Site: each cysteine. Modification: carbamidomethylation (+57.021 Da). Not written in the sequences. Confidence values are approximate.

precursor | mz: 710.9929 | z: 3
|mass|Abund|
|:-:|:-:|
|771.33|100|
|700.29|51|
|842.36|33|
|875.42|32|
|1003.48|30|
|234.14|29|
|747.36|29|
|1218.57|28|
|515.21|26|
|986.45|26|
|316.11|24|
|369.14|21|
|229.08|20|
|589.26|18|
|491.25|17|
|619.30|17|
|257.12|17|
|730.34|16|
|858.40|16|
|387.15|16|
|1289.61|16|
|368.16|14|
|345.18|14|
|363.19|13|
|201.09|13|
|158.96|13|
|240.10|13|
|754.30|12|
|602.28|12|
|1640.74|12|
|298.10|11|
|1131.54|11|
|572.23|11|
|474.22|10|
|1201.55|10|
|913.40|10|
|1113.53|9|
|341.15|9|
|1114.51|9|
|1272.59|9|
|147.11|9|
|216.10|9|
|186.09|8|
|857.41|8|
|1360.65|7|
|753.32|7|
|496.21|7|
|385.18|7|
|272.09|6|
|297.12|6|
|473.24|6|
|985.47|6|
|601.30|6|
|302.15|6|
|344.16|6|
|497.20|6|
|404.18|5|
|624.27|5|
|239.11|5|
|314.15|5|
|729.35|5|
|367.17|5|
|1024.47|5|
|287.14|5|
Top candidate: [+26.0157]-SDSAQGQAAASQQQQQQESK (highly likely, 90%)
Modified residues: an acetaldehyde adduct on the N-terminus
Calculated monoisotopic mass: 2129.9574 Da
Error: -0.2 ppm
Intensity explained: 86%
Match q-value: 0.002
Protein match: ABC uptake transporter, substrate-binding protein (NVIE_024150, A0A060HND3)
Protein positions: 33-52
Species: Nitrososphaera viennensis
Measured neutral mass: 2129.957 Da
Residues the ladder does not order: S1-D2
Peak identities: 147.11 is y1, 186.09 is int. QG, 201.09 is a2, 216.10 is int. SQ, 229.08 is b2, 234.14 is y2, 257.12 is int. QQ, 287.14 is int. SAQ, 298.10 is b3-H2O, 314.15 is int. QGQ, 316.11 is b3, 344.16 is int. SQQ, 345.18 is y3-H2O, 363.19 is y3, 369.14 is b4-H2O, 385.18 is int. QQQ, 387.15 is b4, 473.24 is y4-H2O, 474.22 is y4-NH3, 491.25 is y4, 497.20 is b5-H2O, 515.21 is b5, 572.23 is b6, 601.30 is y5-H2O, 602.28 is y5-NH3, 619.30 is y5, 700.29 is b7, 729.35 is y6-H2O, 730.34 is y6-NH3, 747.36 is y6, 753.32 is b8-H2O, 754.30 is b8-NH3, 771.33 is b8, 842.36 is b9, 857.41 is y7-H2O, 858.40 is y7-NH3, 875.42 is y7, 913.40 is b10, 985.47 is y8-H2O, 986.45 is y8-NH3, 1003.48 is y8, 1113.53 is y9-H2O, 1114.51 is y9-NH3, 1131.54 is y9, 1201.55 is y10-NH3, 1218.57 is y10, 1272.59 is y11-NH3, 1289.61 is y11, 1360.65 is y12

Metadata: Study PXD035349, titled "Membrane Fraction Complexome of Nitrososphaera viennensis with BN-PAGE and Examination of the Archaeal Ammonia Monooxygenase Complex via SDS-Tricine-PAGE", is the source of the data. Biological source: Nitrososphaera viennensis EN76. Sample details: strain: EN76; material: membrane fraction; medium: freshwater medium with ammonium chloride and pyruvate; setting: continuous bioreactor culture; extract: n-dodecyl-beta-D-maltoside solubilised membrane proteins, gel bands. Proteins were subjected to digestion with trypsin. What were the spectra measured on? Q Exactive HF. Note that fragments of known charge are reported as if singly charged.